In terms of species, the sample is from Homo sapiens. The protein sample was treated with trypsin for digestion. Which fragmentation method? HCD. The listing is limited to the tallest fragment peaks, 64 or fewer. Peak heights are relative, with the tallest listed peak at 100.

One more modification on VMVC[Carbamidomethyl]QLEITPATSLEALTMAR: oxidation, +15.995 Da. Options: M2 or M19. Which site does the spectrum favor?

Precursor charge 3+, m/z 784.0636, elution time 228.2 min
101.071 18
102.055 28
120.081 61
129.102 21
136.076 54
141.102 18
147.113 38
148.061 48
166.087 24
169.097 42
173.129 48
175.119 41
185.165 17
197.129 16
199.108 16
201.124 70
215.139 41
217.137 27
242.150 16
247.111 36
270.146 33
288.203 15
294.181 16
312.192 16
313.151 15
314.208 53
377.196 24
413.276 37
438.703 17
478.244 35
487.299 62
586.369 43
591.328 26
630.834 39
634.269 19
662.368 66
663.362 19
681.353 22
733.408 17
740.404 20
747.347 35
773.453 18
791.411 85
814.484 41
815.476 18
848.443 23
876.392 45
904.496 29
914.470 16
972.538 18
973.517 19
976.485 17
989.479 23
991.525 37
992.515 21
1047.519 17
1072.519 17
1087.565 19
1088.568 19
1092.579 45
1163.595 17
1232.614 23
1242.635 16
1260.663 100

With the modification at M2, the peptide reads VM[Oxidation]VC[Carbamidomethyl]QLEITPATSLEALTMAR. Fits M2, not M19: y6 at 662.368, y7 at 791.411 and y12 at 1260.663.

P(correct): 0.99
What each peak is:
Q immonium	101.071
E immonium	102.055
y1	175.119
b2	247.111
internal TPA	270.146
internal ITP-H2O	294.181
internal ITP	312.192
y3	377.196
y4	478.244
y5	591.328
y12^2	630.834
b5	634.269
y6	662.368
y13^2	681.353
b6	747.347
y7	791.411
b7	876.392
y8	904.496
y17-NH3^2	914.470
y9-H2O	973.517
b8	989.479
y9	991.525
b9-H2O	1072.519
y10	1092.579
y12	1260.663